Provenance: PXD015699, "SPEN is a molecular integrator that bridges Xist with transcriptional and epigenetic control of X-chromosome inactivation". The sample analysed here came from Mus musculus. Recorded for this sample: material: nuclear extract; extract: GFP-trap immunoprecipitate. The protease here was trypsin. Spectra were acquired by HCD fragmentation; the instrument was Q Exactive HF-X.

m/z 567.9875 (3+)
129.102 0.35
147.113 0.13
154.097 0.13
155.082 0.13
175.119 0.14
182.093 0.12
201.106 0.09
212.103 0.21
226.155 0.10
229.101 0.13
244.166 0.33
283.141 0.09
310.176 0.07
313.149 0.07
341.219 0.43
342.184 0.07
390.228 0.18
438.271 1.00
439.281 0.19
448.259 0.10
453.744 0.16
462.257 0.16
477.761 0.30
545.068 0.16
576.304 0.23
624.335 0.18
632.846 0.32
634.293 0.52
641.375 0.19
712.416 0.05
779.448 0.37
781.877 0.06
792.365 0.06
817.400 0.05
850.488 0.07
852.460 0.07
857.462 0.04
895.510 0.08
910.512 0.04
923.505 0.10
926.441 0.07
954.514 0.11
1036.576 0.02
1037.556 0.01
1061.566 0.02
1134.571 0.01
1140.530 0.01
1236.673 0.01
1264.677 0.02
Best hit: ERLKNPNAPMLPPPK
Estimated confidence: confident
Could also be: none
Mods: none
Elemental formula: C76H128N22O20S
Theoretical neutral mass: 1700.9396 Da
Share of listed intensity explained: 64%
Measured neutral mass: 1700.941 Da
Identified fragments: [(129.10, "y1-H2O"), (147.11, "y1"), (201.11, "int PM-CO"), (212.10, "int NP"), (226.16, "y2-H2O"), (229.10, "int PM"), (244.17, "y2"), (283.14, "int PNA"), (341.22, "y3"), (342.18, "int PML"), (390.23, "y7++"), (438.27, "y4"), (453.74, "b8-NH3++"), (462.26, "b8++"), (576.30, "b10++"), (632.85, "b11++"), (641.38, "b5"), (779.45, "y7"), (850.49, "y8"), (895.51, "a8"), (923.51, "b8"), (1134.57, "b10-NH3"), (1264.68, "b11")]